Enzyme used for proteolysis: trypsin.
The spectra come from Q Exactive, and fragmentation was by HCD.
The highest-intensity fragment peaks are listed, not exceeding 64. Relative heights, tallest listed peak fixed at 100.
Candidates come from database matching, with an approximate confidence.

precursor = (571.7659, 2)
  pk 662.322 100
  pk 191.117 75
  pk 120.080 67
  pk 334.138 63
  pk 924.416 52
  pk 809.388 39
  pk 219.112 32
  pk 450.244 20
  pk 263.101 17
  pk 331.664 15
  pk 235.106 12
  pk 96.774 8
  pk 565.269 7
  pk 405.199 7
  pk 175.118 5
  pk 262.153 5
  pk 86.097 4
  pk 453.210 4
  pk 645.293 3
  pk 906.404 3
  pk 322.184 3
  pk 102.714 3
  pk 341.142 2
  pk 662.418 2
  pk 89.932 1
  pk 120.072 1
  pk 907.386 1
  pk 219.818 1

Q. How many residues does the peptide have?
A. Length: 9 residues.

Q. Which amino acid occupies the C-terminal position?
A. That is arginine (R).

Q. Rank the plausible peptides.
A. AFDFPDQFR
ID confidence: almost certain

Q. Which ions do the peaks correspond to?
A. [(120.080, "F immonium"), (175.118, "y1"), (191.117, "a2"), (219.112, "b2"), (235.106, "internal FD-CO"), (263.101, "internal FD"), (322.184, "y2"), (331.664, "y5++"), (334.138, "b3"), (341.142, "internal PDQ"), (405.199, "y6++"), (450.244, "y3"), (565.269, "y4"), (645.293, "y5-NH3"), (662.322, "y5"), (809.388, "y6"), (906.404, "y7-H2O"), (907.386, "y7-NH3"), (924.416, "y7")]